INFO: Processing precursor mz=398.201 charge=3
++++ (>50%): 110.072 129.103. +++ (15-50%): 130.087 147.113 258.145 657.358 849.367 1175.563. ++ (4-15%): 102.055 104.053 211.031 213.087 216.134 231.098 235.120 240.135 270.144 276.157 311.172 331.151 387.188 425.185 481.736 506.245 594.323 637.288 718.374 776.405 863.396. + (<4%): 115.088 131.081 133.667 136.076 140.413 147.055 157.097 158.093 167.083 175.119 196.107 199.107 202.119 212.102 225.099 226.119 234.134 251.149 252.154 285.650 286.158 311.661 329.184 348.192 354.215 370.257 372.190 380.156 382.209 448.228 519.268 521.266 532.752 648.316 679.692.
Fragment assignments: y1 +K (147.11), y2 +E (276.16), y4 +TE (506.25), y5 +M (637.29), y7 +PD (849.37), y7++ (425.19), y9++ +SK (532.75), b2 +KS (216.13), y1-H2O (129.10), y1-NH3 (130.09), y2-H2O (258.15), y3-H2O (387.19), b2-NH3 (199.11), b5-NH3++ (270.14), Imm-E (102.06), Imm-M (104.05)
First choice: KSKPDMTEEK
ID confidence: confident
PTMs: none; Formula: C49H85N13O19S; Calculated monoisotopic mass: 1191.5805 Da; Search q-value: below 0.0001; Stretches of unproven order: P4-D5, T7-E8

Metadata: The biological material was derived from Bacillus subtilis subsp. subtilis str. 168. Digestion of the proteins employed trypsin. For these measurements the instrument was Q Exactive.